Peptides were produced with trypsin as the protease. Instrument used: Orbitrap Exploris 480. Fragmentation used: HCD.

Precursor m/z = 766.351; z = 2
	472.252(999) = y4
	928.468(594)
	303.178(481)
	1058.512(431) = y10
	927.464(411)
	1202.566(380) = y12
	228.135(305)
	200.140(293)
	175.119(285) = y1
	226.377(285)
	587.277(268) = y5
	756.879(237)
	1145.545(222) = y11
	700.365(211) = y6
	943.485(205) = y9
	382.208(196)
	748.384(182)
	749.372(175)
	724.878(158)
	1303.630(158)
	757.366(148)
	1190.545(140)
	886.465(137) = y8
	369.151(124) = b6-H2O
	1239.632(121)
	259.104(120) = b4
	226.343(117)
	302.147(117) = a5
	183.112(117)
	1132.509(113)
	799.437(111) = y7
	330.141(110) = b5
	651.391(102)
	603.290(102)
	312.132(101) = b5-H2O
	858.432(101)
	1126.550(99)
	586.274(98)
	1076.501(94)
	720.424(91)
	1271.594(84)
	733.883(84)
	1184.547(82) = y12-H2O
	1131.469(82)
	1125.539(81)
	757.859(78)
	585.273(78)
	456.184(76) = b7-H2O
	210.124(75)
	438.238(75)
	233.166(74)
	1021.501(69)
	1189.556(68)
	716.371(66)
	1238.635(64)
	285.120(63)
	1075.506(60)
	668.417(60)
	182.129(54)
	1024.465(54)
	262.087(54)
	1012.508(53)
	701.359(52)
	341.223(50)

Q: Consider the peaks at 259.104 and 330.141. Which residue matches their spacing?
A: For a gap of 71.037, the match is alanine (A), with residue mass 71.037.

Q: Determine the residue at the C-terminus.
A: Arginine, symbol R.

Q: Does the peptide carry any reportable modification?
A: Yes. Present: deamidation on N8.

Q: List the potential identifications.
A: SGGGAGSN[+0.9840]GSVLDPAER, probability 99%